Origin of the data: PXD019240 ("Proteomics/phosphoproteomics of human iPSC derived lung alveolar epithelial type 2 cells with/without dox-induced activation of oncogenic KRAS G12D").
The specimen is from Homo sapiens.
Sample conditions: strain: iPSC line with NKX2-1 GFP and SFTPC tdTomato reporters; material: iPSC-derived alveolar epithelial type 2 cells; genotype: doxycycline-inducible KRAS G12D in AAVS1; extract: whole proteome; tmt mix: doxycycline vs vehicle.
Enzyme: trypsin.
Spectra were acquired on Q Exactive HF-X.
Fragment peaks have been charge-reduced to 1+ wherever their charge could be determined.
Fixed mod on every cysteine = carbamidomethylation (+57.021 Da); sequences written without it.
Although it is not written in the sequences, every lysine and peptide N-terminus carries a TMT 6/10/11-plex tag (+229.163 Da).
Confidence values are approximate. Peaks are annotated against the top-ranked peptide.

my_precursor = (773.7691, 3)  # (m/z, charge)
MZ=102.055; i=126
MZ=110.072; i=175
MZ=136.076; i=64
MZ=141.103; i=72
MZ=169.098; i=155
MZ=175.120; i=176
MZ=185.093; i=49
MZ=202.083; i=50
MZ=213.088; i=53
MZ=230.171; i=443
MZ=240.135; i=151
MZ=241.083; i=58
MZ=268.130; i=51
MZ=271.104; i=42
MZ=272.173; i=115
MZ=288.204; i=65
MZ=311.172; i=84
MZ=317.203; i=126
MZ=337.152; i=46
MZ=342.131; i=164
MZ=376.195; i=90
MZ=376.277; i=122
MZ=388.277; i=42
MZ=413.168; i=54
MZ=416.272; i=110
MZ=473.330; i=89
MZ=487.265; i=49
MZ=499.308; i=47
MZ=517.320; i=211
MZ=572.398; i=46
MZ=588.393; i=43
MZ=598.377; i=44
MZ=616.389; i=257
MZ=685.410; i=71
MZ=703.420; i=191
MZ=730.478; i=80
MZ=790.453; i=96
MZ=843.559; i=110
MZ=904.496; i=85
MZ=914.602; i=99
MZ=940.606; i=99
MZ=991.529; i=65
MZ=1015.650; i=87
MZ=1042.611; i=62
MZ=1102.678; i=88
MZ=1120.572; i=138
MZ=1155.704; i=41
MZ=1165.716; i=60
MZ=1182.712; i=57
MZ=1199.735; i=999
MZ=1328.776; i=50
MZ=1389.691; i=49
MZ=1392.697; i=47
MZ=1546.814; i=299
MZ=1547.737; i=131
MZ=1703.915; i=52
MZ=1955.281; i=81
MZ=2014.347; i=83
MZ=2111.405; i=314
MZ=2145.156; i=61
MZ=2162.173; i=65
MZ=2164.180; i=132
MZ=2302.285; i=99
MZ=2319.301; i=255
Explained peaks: y9 (1199.735); intact tag (230.171); b4 (616.389); p (2319.301); b3 (517.320); b5 (703.420); y1 (175.120); b9 (1120.572); b1 (317.203); imm. E (102.055); y2 (272.173); b2 (416.272); y5 (843.559); y6 (914.602); b6 (790.453); y8 (1102.678); y7 (1015.650); b7 (904.496); y4 (730.478); b5-H2O (685.410); b8 (991.529); y9-NH3 (1182.712); y14 (1703.915); y10 (1328.776); SN internal (202.083); PS internal (185.093); b3-H2O (499.308); LTK internal (572.398); b4-H2O (598.377); a4 (588.393); a2 (388.277)
Peptide: SVTVSSNSEPSTALTKPR [0.99]
PTMs: only the fixed ones; Theoretical neutral mass: 2318.2847 Da; Precursor mass error: +0.3 ppm; Intensity explained: 58%; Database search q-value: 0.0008; Protein match: FYVE, RhoGEF and PH domain-containing protein 6 (FGD6, Q6ZV73)